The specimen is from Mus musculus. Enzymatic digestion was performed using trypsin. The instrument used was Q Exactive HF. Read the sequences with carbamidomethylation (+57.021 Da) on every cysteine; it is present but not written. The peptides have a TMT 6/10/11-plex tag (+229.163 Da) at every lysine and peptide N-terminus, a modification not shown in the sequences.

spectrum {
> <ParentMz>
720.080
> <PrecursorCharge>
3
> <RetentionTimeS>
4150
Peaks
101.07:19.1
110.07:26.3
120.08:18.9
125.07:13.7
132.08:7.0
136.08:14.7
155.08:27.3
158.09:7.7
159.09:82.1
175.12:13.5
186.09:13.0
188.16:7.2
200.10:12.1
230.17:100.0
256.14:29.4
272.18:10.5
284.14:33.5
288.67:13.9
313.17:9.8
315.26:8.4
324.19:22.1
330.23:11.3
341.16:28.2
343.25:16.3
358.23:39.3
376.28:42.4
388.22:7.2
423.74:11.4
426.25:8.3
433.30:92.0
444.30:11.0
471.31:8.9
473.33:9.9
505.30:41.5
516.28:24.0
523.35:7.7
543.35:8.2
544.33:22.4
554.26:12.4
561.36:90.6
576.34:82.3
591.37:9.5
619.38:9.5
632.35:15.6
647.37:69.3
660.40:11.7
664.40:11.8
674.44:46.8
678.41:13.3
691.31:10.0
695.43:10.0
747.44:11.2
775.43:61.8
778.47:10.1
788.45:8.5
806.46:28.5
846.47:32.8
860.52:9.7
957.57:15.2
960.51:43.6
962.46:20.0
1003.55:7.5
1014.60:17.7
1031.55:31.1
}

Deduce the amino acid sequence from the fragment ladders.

Precursor at m/z 720.080 and 3+, hence neutral mass 2157.218 Da.

The y ladder begins at 19.018 (water plus a proton) and is read from the C-terminus:
y1 376.28: +357.26 = K(+229.16)
y2 433.30: +57.02 = G
y3 561.36: +128.06 = Q
y4 674.44: +113.08 = L/I
y5 860.52: +186.08 = W
y6 957.57: +97.05 = P
y7 1014.60: +57.03 = G
Whole peptide (MH+) minus the last y ion: 1143.63 = a gap that this step does not resolve

b series (read from the N-terminus; start 1.007, a proton):
b1 358.23: +357.22 = Q with the terminal +229.16
b2 505.30: +147.07 = F
b3 576.34: +71.04 = A
b4 647.37: +71.03 = A
b5 775.43: +128.06 = Q
b6 846.47: +71.04 = A
b7 960.51: +114.04 = N
b8 1031.55: +71.04 = A

The complement of y 1014.60 lies 113.08 from b 1031.55: L/I

The spectrum matches QFAAQANAIGPWIQGK, whose calculated mass is 2157.210 Da. The masses do not tell L from I, so that choice is not read from the ladders.

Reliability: very strong
Peak identities: whole tag at 230.17, y2 at 433.30, y3 at 561.36, b3 at 576.34, W immonium at 159.09, b4 at 647.37, b5 at 775.43, y4 at 674.44, b7 at 960.51, y1 at 376.28, b2 at 505.30, b1 at 358.23, internal-PW at 284.14, b6 at 846.47, b8 at 1031.55, internal-PW-CO at 256.14, internal-GPW at 341.16, internal-GP at 155.08, y3-NH3 at 544.33, Q immonium at 101.07, F immonium at 120.08, y7 at 1014.60, y6 at 957.57, internal-AN at 186.09, internal-AQ at 200.10, a1 at 330.23, a5 at 747.44, y5 at 860.52, a4 at 619.38, y3-H2O at 543.35, internal-AN-CO at 158.09, a8 at 1003.55